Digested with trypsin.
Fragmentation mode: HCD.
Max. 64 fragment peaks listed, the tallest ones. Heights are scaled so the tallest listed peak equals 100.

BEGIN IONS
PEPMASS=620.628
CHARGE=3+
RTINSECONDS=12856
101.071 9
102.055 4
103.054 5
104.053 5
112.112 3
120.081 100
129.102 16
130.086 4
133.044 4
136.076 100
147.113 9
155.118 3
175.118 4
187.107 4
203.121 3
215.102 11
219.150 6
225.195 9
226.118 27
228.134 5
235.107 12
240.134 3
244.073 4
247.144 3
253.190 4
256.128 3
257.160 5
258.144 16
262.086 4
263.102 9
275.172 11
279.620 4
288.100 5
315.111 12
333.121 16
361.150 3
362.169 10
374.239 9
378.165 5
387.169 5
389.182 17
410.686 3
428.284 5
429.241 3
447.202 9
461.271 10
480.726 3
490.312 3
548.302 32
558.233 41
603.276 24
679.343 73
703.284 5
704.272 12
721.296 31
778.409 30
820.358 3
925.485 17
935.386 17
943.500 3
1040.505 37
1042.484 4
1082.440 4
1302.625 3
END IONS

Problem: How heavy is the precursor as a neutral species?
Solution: Applying (m/z − 1.00728) × 3 yields 1858.862 Da.

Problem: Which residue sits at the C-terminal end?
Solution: K, that is, lysine.

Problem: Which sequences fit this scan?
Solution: C(+57.02)TAPQYVDFVMSSVQK, near certain, 99%

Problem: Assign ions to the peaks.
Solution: 120.081: imm F, 136.076: imm Y, 679.343: y6, 558.233: b5, 1040.505: y9, 548.302: y5, 721.296: b6, 778.409: y7, 226.118: internal PQ, 603.276: internal PQYVD, 389.182: internal PQY, 925.485: y8, 935.386: b8, 129.102: y1-H2O, 258.144: y2-NH3, 333.121: b3, 235.107: internal DF-CO, 315.111: b3-H2O, 704.272: b6-NH3, 215.102: internal VD, 275.172: y2, 461.271: y4, 362.169: internal VDF, 147.113: y1, 263.102: internal DF, 101.071: imm Q, 374.239: y3, 219.150: internal FV-CO, 703.284: b6-H2O, 378.165: internal YVD, 228.134: internal VQ, 104.053: imm M, 257.160: y2-H2O, 187.107: internal SV, 130.086: y1-NH3, 244.073: b2-H2O, 262.086: b2, 133.044: a1, 1302.625: y11, 820.358: b7, 247.144: internal FV